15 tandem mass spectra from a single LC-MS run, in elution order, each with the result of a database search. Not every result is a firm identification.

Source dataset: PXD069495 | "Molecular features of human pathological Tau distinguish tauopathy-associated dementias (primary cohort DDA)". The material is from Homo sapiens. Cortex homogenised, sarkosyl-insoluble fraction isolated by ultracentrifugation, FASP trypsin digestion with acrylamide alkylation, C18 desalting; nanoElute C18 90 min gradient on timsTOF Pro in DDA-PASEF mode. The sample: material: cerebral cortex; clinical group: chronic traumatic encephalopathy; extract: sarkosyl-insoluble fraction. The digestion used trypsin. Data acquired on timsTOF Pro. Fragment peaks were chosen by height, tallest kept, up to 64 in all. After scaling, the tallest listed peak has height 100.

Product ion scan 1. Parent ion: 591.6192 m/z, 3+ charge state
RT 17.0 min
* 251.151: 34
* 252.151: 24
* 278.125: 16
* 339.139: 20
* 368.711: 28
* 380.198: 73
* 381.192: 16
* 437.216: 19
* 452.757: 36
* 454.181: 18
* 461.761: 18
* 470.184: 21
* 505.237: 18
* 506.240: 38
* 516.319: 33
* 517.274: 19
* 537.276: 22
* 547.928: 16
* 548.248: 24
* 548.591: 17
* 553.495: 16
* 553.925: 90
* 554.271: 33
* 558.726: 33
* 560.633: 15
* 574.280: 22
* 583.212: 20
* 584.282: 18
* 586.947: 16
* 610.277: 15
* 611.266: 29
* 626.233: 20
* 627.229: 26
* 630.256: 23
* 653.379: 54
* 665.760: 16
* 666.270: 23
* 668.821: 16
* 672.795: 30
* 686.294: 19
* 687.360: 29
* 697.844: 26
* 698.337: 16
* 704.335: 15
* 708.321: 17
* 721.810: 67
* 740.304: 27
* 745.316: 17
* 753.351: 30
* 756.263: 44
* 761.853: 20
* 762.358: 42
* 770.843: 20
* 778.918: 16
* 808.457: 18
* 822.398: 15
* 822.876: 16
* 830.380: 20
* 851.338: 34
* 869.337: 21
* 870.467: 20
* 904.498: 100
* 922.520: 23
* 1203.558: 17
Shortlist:
  IHEGC[Propionamide]EEPAT[Dehydrated]HNALAK: fairly high, 90%
Calculated mass: 1771.8312 Da; Share of listed intensity explained: 45%; Bonds covered: 12 of 15; Source protein: Clathrin heavy chain 1 (CLTC, Q00610); Protein's organism: Homo sapiens; Measured neutral mass: 1771.836 Da; Stretches of unproven order: P8-A9, L14-K16
Explained peaks:
- y5, 516.319
- y6, 653.379
- y7^2+, 368.711
- y9, 904.498
- y9^2+, 452.757
- y10^2+, 517.274
- y12^2+, 668.821
- y14^2+, 761.853
- y15^2+, 830.380
- y15^3+, 553.925
- b2, 251.151
- b3, 380.198
- b4, 437.216
- b5, 611.266
- b6, 740.304
- b7, 869.337
- b12^2+, 686.294
- b13^2+, 721.810
- y14-NH3^2+, 753.351
- b7-H2O, 851.338

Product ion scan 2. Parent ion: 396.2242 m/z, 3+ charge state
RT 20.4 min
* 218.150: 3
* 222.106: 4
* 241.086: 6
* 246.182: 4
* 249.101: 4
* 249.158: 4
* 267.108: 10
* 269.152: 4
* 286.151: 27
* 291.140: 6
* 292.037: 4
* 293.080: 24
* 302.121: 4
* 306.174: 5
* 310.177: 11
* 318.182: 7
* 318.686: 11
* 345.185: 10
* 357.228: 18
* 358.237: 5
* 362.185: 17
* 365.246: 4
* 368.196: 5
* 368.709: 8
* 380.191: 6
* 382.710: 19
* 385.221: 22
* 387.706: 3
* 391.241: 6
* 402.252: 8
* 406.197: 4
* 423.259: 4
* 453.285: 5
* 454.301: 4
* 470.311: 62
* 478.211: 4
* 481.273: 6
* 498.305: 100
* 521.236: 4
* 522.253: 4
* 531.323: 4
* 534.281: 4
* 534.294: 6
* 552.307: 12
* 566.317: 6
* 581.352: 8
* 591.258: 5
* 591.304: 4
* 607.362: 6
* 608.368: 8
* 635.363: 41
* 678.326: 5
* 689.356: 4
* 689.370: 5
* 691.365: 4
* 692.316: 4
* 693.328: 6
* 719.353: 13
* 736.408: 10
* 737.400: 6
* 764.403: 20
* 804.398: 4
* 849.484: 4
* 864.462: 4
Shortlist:
  REVLHELYK: high, 99%
Calculated mass: 1185.6506 Da; Share of listed intensity explained: 64%; Bonds covered: 6 of 8; Source protein: V-type proton ATPase subunit C 1 (ATP6V1C1, P21283); Protein's organism: Homo sapiens; Measured neutral mass: 1185.651 Da; Termini: one end was not made by the enzyme; Stretches of unproven order: R1-E2, Y8-K9
Explained peaks:
- y2, 310.177
- y3, 423.259
- y4, 552.307
- y5, 689.356
- y5^2+, 345.185
- b2, 286.151
- b3, 385.221
- b4, 498.305
- b5, 635.363
- b5^2+, 318.182
- b6, 764.403
- b6^2+, 382.710
- y4-H2O, 534.294
- b3-NH3, 368.196
- b4-NH3, 481.273
- a3, 357.228
- a4, 470.311
- a6, 736.408
- HE internal, 267.108
- LHE-H2O internal, 362.185
- LHE internal, 380.191
- ELY internal, 406.197

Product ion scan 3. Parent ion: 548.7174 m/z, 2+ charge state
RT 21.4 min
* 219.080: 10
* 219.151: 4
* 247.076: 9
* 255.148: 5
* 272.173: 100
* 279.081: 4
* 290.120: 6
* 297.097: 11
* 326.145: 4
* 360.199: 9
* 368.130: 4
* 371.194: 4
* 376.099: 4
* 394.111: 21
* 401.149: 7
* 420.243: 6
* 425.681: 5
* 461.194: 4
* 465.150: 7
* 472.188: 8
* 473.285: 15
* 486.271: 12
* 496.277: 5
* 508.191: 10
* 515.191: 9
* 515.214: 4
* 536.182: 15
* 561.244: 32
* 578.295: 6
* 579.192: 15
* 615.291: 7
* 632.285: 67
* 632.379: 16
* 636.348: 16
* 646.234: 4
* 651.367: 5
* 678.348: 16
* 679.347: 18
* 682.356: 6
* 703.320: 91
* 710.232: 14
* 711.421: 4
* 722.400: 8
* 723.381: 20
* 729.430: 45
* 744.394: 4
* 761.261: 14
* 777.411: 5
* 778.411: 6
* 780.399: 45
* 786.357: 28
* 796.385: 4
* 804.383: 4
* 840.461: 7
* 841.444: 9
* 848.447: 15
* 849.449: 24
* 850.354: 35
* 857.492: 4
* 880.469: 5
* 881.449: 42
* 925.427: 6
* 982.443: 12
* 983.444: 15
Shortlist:
  N[Deamidated]MM[Oxidation]AAC[Propionamide]DPR: high, 99%
Calculated mass: 1095.4147 Da; Share of listed intensity explained: 50%; Bonds covered: 6 of 8; Measured neutral mass: 1095.420 Da; Stretches of unproven order: N1-M2, P8-R9
Explained peaks:
- y2, 272.173
- y4, 561.244
- y5, 632.285
- y6, 703.320
- y7, 850.354
- y7^2+, 425.681
- b2, 247.076
- b3, 394.111
- b4, 465.150
- b5, 536.182
- b6, 710.232
- y2-NH3, 255.148
- y7-CH4SO, 786.357
- b3-H2O, 376.099
- b4-CH4SO, 401.149
- b5-CH4SO, 472.188
- b6-CH4SO, 646.234
- b7-CH4SO, 761.261
- a2, 219.080
- a5, 508.191
- MM[Oxidation] internal, 279.081

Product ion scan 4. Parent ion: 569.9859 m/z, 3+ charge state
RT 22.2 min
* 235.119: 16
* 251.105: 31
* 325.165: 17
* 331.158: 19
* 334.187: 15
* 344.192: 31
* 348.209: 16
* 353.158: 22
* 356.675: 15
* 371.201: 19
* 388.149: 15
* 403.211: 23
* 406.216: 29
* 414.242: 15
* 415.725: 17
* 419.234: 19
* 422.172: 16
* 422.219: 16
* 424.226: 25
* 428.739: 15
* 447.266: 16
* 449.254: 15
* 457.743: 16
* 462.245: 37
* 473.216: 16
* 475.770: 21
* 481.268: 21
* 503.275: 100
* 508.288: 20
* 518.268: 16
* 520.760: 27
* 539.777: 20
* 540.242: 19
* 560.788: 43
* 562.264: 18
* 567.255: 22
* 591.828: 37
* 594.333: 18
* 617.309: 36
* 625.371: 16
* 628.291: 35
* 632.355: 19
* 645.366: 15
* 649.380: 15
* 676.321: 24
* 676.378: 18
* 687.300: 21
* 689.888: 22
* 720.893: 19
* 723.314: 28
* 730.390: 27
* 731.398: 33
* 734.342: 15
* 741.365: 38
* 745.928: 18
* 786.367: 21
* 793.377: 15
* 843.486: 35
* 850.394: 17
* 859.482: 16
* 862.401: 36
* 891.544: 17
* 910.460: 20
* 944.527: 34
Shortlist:
  NSKPVHTTILNPHIH: high, 99%
Calculated mass: 1706.9216 Da; Share of listed intensity explained: 31%; Bonds covered: 8 of 14; Source protein: Calcium/calmodulin-dependent protein kinase type II subunit alpha (CAMK2A, Q9UQM7); Protein's organism: Homo sapiens; Measured neutral mass: 1706.936 Da; Termini: one end was not made by the enzyme; Stretches of unproven order: N1-K3, P4-V5, H6-T7, H13-H15
Explained peaks:
- y3, 406.216
- y4, 503.275
- y5, 617.309
- y6, 730.390
- y7, 843.486
- y8, 944.527
- y10^2+, 591.828
- y12^2+, 689.888
- y11-H2O^2+, 632.355
- b5-H2O, 508.288
- b8-H2O^2+, 424.226
- b11-H2O^2+, 594.333
- PVH internal, 334.187
- LNPH internal, 462.245

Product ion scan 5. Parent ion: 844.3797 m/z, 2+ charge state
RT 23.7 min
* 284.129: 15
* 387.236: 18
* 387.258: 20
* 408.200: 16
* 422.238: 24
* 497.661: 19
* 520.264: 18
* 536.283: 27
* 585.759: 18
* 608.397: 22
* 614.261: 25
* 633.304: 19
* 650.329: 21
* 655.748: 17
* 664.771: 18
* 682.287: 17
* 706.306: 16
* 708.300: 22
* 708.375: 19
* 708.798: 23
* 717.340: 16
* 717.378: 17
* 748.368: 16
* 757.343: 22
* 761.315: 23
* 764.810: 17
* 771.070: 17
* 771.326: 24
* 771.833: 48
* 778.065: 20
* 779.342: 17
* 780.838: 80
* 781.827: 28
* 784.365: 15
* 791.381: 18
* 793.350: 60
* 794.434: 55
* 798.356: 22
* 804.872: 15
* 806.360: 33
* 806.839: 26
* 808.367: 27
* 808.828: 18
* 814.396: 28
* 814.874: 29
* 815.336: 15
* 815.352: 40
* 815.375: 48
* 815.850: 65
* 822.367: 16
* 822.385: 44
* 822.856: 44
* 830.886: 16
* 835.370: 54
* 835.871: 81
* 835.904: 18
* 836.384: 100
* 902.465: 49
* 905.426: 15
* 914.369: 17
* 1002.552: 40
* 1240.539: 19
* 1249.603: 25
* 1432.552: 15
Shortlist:
  KKELEEEVNNFQK, carrying an iron(III) ion in place of three protons (+52.911 Da) at an undetermined site: very low, 35%
Measured neutral mass: 1686.745 Da
Explained peaks:
- y3, 422.238
- y4, 536.283
- y5, 650.329
- y10, 1249.603
- b12^2+, 771.326
- y5-NH3, 633.304
- parent-H2O^2+, 835.370
- parent-NH3^2+, 835.871

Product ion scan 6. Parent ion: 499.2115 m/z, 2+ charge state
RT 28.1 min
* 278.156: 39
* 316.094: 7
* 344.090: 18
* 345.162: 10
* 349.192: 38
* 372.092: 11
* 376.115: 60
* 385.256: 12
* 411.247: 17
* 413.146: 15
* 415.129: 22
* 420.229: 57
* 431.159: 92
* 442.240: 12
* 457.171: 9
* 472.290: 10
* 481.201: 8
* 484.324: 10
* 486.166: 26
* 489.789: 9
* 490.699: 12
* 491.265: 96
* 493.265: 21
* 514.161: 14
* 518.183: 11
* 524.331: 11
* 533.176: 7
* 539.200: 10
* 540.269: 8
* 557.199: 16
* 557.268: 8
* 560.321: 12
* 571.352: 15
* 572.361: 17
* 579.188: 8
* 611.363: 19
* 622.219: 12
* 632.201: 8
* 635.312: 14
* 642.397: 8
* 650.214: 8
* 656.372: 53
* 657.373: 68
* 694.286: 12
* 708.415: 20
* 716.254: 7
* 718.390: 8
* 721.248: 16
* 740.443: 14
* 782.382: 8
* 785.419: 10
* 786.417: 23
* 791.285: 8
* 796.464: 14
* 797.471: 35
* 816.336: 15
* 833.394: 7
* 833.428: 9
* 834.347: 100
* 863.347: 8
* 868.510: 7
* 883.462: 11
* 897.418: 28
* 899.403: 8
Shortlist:
  YD[Dehydrated]DMAAAMK: low, 45%
  YDD[Dehydrated]MAAAMK: low, 45%
Too few site-determining ions to place the modification firmly.
Measured neutral mass: 996.408 Da
Explained peaks, taking the likeliest candidate:
- y2, 278.156
- y3, 349.192
- y4, 420.229
- y5, 491.265
- y8, 834.347
- b3, 376.115
- y8-H2O, 816.336
- parent-NH3^2+, 490.699
- D[Dehydrated]DM internal, 344.090
- MAAA internal, 345.162
- D[Dehydrated]DMA internal, 415.129

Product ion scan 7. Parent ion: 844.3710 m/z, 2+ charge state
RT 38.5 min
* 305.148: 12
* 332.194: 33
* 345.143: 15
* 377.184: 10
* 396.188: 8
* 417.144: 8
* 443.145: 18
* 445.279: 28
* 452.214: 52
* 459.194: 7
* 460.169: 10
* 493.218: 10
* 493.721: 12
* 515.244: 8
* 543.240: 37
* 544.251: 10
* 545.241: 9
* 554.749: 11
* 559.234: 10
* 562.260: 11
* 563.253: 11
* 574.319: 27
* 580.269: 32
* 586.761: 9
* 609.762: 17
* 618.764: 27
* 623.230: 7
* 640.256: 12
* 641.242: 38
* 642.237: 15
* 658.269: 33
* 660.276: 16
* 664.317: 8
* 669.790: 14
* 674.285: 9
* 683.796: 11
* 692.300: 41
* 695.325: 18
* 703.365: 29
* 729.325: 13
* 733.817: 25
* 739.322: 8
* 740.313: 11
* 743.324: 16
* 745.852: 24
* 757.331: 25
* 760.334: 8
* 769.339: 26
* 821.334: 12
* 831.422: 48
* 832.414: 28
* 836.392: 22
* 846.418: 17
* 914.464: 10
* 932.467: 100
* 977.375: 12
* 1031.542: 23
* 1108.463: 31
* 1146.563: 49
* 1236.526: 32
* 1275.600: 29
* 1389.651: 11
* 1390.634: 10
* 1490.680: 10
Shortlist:
  EGM[Oxidation]TKEEC[Propionamide]LQFTAN: fairly high, 90%
Calculated mass: 1686.7229 Da; Share of listed intensity explained: 32%; Bonds covered: 6 of 13; Source protein: Proteasome subunit beta type-6 (PSMB6, P28072); Protein's organism: Homo sapiens; Measured neutral mass: 1686.727 Da; Termini: one end was not made by the enzyme; Stretches of unproven order: E1-K5, C8-L9, T12-N14
Explained peaks:
- y3, 305.148
- y4, 452.214
- y5, 580.269
- b5, 563.253
- b6, 692.300
- b7, 821.334
- b9, 1108.463
- b10, 1236.526
- b10^2+, 618.764
- y5-H2O, 562.260
- b4-H2O, 417.144
- b5-H2O, 545.241
- b6-H2O, 674.285
- b7-CH4SO, 757.331
- b8-H2O, 977.375
- b10-H2O^2+, 609.762
- b11-NH3^2+, 683.796
- b12-H2O^2+, 733.817
- b13-H2O^2+, 769.339
- M[Oxidation]TK internal, 377.184

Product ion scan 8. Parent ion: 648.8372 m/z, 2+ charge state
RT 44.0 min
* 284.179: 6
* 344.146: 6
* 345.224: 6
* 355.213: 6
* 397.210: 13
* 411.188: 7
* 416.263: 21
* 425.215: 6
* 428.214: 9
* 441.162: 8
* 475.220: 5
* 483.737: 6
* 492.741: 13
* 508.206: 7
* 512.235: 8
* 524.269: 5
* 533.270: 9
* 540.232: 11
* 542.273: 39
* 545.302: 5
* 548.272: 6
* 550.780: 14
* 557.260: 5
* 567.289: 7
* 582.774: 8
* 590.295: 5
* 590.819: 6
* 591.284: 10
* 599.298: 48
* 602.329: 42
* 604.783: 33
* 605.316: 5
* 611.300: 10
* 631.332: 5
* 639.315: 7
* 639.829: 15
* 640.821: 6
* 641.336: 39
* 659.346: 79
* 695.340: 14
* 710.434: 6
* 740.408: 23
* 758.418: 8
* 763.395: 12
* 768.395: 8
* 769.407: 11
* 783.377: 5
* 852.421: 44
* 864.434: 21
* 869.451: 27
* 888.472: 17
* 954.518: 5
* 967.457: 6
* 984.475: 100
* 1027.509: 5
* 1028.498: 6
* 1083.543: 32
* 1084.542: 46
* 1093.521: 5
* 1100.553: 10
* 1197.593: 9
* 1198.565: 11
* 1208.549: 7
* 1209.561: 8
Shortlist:
  VNVDE[Dehydrated]VGGEALGR: very low, 15%
  VNVDEVGGE[Dehydrated]ALGR: very low, 10%
Too few site-determining ions to place the modification firmly.
Measured neutral mass: 1295.660 Da
Explained peaks, taking the likeliest candidate:
- y3, 345.224
- y4, 416.263
- y5, 545.302
- y6, 602.329
- y7, 659.346
- y8, 758.418
- y9, 869.451
- y10, 984.475
- y10^2+, 492.741
- y11, 1083.543
- y11^2+, 542.273
- y12, 1197.593
- y12^2+, 599.298
- b4, 428.214
- b7, 695.340
- y7-H2O, 641.336
- y8-H2O, 740.408
- y9-NH3, 852.421
- y10-NH3, 967.457
- y10-H2O^2+, 483.737
- y11-H2O^2+, 533.270
- y12-H2O^2+, 590.295
- b4-NH3, 411.188
- parent-H2O^2+, 639.829

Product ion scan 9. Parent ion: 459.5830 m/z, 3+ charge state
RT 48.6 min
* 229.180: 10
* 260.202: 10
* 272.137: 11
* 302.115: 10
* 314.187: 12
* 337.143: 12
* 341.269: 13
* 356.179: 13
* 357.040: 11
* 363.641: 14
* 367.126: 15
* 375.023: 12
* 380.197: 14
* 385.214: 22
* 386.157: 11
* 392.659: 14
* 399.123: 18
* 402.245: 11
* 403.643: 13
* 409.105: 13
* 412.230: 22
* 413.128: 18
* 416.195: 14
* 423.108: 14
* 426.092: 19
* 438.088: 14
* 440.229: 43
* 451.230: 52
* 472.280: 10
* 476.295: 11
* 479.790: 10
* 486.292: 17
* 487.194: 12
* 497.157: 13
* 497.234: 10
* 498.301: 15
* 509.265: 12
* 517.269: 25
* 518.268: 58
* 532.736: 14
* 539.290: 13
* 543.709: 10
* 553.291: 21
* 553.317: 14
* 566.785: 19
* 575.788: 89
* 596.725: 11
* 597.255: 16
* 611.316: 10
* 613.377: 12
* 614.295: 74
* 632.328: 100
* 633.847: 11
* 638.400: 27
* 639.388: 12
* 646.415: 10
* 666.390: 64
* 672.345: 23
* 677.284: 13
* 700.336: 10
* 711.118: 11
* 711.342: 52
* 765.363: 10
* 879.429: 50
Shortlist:
  LIDRPAPYFER: high, 99%
Calculated mass: 1375.7248 Da; Share of listed intensity explained: 51%; Bonds covered: 7 of 10; Source protein: Band 4.1-like protein 3 (EPB41L3, Q9Y2J2); Protein's organism: Homo sapiens; Measured neutral mass: 1375.727 Da; Termini: one end was not made by the enzyme; Stretches of unproven order: P5-A6, F9-R11
Explained peaks:
- y3, 451.230
- y4, 614.295
- y5, 711.342
- y5^2+, 356.179
- y7, 879.429
- y7^2+, 440.229
- y8^2+, 518.268
- y9^2+, 575.788
- y10^2+, 632.328
- b4, 498.301
- b6, 666.390
- y6-NH3, 765.363
- y8-H2O^2+, 509.265
- y9-H2O^2+, 566.785
- a6, 638.400
- DR internal, 272.137

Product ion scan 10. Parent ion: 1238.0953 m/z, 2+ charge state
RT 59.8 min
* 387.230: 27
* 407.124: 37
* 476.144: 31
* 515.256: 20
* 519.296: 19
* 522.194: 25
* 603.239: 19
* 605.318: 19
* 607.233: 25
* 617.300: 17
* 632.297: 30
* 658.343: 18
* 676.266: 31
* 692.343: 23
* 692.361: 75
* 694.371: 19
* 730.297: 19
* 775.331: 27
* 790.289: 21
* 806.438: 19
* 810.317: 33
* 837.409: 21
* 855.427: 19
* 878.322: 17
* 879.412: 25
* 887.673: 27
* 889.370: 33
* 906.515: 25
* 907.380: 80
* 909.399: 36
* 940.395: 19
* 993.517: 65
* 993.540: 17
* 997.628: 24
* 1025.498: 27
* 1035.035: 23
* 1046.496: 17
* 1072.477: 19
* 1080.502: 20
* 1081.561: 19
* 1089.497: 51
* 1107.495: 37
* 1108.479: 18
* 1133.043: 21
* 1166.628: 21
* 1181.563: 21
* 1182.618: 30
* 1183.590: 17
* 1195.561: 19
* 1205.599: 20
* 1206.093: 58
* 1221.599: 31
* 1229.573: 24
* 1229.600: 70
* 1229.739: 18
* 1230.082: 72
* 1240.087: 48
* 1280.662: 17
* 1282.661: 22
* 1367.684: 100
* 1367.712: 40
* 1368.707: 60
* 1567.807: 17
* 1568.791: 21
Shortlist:
  M[Oxidation]SGDLSSNVTVSVTSSTISSNVASK picked at isotope +1: fairly high, 85%
Calculated mass: 2473.1854 Da; Share of listed intensity explained: 40%; Bonds covered: 8 of 24; Source protein: Keratin, type II cytoskeletal 2 epidermal (KRT2, P35908); Protein's organism: Homo sapiens; Measured neutral mass: 2474.176 Da (M+1 peak); Stretches of unproven order: M1-D4, L5-S6, S7-V9, T10-V11, V13-S15, S16-I18, S20-K25
Explained peaks:
- y6, 605.318
- y7, 692.361
- y10, 993.517
- y13, 1280.662
- y14, 1367.712
- y16, 1567.807
- b4, 407.124
- b6, 607.233
- b9, 907.380
- b11, 1107.495
- y4-NH3, 387.230
- b7-H2O, 676.266
- b8-H2O, 790.289
- b9-H2O, 889.370
- b11-H2O, 1089.497
- b13-CH4SO, 1229.600
- parent-CH4SO^2+, 1205.599
- parent-CH4SO^2+ iso1, 1206.093
- y14 iso1, 1368.707

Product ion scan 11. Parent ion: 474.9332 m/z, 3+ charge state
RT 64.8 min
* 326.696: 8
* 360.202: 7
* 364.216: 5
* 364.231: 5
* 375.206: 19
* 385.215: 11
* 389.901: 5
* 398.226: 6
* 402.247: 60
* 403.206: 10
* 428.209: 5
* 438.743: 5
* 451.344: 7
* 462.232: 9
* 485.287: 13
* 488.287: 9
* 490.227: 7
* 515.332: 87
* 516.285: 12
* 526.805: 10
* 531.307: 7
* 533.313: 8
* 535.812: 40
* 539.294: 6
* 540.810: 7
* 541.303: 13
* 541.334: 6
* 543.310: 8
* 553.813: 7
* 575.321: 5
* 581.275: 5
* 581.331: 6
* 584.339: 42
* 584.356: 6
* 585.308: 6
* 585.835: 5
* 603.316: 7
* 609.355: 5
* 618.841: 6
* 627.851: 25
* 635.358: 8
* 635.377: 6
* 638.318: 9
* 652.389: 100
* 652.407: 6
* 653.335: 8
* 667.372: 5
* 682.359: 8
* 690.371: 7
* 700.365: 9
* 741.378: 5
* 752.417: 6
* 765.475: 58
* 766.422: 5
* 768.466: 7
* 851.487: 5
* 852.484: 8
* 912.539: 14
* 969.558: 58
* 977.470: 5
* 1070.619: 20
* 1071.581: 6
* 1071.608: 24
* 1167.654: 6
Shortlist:
  APSPTGFLHLGGLR: high, 99%
Calculated mass: 1421.7779 Da; Share of listed intensity explained: 64%; Bonds covered: 9 of 13; Source protein: Nondiscriminating glutamyl-tRNA synthetase EARS2, mitochondrial (EARS2, Q5JPH6); Protein's organism: Homo sapiens; Measured neutral mass: 1421.778 Da; Termini: one end was not made by the enzyme; Stretches of unproven order: A1-P2, G11-R14
Explained peaks:
- y4, 402.247
- y5, 515.332
- y6, 652.389
- y6^2+, 326.696
- y7, 765.475
- y8, 912.539
- y9, 969.558
- y9^2+, 485.287
- y10, 1070.619
- y10^2+, 535.812
- y11, 1167.654
- y11^2+, 584.339
- y12^2+, 627.851
- y4-NH3, 385.215
- y6-NH3, 635.358
- y10-H2O^2+, 526.805
- y11-H2O^2+, 575.321
- y12-H2O^2+, 618.841
- y13-H2O^2+, 667.372
- PTGFL internal, 516.285

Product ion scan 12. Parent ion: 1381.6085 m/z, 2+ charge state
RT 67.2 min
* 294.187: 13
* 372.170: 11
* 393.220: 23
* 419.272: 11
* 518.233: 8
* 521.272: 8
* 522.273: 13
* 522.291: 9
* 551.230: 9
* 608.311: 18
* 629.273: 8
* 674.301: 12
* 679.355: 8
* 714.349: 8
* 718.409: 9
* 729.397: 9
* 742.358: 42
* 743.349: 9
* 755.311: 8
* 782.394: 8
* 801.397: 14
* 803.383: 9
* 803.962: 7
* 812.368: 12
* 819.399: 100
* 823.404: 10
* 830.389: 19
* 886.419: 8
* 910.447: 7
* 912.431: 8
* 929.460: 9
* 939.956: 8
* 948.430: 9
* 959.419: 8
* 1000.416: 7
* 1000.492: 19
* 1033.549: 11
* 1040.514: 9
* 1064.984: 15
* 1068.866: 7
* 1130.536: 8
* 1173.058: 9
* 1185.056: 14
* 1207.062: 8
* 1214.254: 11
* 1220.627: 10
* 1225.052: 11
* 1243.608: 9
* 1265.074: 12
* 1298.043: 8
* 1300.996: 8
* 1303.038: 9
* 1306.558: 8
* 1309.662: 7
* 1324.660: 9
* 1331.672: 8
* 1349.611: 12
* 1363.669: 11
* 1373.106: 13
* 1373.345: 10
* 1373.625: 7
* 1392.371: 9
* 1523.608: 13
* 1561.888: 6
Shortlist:
  AYHEQLSVAEITSSC[Trioxidation]FEPNSQM[Oxidation]VK: very low, 35%
Measured neutral mass: 2761.202 Da
Explained peaks:
- y3, 393.220
- y5, 608.311
- b3, 372.170
- b5, 629.273
- b6, 742.358
- y7-H2O, 801.397
- b7-NH3, 812.368
- b8-H2O, 910.447
- b12-H2O, 1324.660
- parent-NH3^2+, 1373.106

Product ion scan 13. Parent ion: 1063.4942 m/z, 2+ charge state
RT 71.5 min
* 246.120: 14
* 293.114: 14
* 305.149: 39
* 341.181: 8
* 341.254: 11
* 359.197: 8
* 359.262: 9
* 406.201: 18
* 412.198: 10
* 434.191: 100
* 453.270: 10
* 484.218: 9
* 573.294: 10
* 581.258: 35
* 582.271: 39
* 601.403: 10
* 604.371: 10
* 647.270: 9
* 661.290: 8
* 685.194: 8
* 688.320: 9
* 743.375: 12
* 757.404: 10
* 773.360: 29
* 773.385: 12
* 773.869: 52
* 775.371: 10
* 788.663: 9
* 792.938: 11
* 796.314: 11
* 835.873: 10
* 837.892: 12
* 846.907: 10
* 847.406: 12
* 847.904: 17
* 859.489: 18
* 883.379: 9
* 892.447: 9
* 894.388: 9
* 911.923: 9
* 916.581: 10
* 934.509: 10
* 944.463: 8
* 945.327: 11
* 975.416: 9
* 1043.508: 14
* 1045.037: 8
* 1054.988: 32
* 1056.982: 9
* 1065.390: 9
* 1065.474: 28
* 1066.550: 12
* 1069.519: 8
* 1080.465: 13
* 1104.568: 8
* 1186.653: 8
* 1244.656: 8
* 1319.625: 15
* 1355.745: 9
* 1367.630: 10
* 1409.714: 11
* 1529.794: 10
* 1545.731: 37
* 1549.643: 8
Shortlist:
  [Formyl]-IYEFPETDDEEENKLVK: low, 40%
Measured neutral mass: 2124.974 Da
Explained peaks:
- y3, 359.262
- y5, 601.403
- y7, 859.489
- y11, 1319.625
- y13, 1545.731
- y13^2+, 773.360
- y14^2+, 846.907
- b2, 305.149
- b3, 434.191
- b4, 581.258
- y3-H2O, 341.254
- y14-H2O^2+, 837.892
- a3, 406.201
- parent-NH3^2+, 1054.988
- y13^2+ iso1, 773.869
- y14^2+ iso1, 847.406
- y14^2+ iso2, 847.904

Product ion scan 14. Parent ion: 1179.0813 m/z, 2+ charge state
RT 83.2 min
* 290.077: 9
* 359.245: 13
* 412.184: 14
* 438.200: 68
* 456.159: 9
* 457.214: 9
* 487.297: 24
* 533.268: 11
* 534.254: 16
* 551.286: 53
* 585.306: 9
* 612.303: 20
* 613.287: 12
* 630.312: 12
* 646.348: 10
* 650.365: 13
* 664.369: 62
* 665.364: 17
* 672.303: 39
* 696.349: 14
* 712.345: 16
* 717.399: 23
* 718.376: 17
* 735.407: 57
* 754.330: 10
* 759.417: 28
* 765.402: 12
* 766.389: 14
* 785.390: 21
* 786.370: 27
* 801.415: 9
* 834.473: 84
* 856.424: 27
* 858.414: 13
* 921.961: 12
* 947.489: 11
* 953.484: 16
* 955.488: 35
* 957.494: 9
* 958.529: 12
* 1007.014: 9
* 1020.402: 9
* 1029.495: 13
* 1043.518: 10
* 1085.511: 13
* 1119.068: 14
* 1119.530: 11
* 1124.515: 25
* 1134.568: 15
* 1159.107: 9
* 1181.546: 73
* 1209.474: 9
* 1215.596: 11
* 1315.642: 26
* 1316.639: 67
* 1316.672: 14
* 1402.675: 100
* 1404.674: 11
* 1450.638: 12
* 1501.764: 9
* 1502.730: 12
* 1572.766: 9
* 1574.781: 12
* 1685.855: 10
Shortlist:
  [Formyl]-ENC[Propionamide]LILAVSPANSDLANSDALK: low, 40%
Measured neutral mass: 2356.148 Da
Explained peaks:
- y7, 718.376
- y13, 1315.642
- y14, 1402.675
- y15, 1501.764
- y16, 1572.766
- y17, 1685.855
- b5, 672.303
- b6, 785.390
- b7, 856.424
- b8, 955.488
- y6-NH3, 630.312

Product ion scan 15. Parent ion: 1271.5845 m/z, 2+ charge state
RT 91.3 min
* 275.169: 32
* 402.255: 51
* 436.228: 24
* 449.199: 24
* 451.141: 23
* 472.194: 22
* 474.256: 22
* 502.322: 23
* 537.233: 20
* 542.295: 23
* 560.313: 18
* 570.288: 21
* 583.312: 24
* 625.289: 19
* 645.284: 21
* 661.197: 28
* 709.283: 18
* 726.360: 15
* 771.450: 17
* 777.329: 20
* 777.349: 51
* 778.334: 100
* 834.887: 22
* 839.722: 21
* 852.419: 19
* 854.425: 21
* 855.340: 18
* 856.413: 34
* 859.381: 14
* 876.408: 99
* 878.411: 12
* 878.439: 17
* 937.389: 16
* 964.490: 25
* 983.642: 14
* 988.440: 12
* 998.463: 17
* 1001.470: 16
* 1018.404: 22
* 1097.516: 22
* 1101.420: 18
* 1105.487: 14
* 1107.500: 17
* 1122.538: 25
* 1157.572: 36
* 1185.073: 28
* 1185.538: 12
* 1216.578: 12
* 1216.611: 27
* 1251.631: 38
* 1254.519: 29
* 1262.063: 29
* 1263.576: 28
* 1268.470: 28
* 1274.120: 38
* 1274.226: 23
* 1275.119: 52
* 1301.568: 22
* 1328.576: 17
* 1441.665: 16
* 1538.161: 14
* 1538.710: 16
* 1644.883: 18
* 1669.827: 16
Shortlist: unassigned
Measured neutral mass: 2541.154 Da